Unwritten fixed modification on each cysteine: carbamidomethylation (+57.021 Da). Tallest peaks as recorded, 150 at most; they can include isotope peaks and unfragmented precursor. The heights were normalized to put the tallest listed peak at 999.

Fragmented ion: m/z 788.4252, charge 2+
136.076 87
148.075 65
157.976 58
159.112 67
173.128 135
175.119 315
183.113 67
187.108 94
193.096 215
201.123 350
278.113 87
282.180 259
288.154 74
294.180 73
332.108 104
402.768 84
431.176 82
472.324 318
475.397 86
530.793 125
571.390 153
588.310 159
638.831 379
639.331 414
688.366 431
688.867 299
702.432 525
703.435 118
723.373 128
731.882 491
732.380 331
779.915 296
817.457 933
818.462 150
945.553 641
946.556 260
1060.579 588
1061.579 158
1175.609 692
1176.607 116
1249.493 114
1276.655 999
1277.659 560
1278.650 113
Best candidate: LSVTDDKDMVLALR, probability 0.99
Mods: none
Elemental formula: C67H118N18O23S
Matched intensity: 92%
Bonds covered: 11 of 13
Protein: Nebulin (Neb, A0A571BF58)
Residues: 6353-6366
Observed mass: 1574.836 Da
Peak annotations:
- 159.112: int SV-CO
- 173.128: a2
- 175.119: y1
- 183.113: b2-H2O
- 187.108: int SV
- 201.123: b2
- 282.180: b3-H2O
- 288.154: int SVT
- 332.108: int TDD
- 431.176: int VTDD
- 472.324: y4
- 530.793: y9(2+)
- 571.390: y5
- 588.310: y10(2+)
- 638.831: y11(2+)
- 639.331: y11(2+) 13C
- 688.366: y12(2+)
- 688.867: y12(2+) 13C
- 702.432: y6
- 703.435: y6 13C
- 723.373: y13-NH3(2+)
- 731.882: y13(2+)
- 732.380: y13(2+) 13C
- 779.915: p-NH3(2+)
- 817.457: y7
- 818.462: y7 13C
- 945.553: y8
- 946.556: y8 13C
- 1060.579: y9
- 1061.579: y9 13C
- 1175.609: y10
- 1176.607: y10 13C
- 1276.655: y11
- 1277.659: y11 13C

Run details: Species: Mus musculus. Conditions of this sample: material: soleus muscle fiber sarcoplasm, laser-microdissected; extract: tryptic digest. Digestion was done with trypsin. The instrument used was Q Exactive.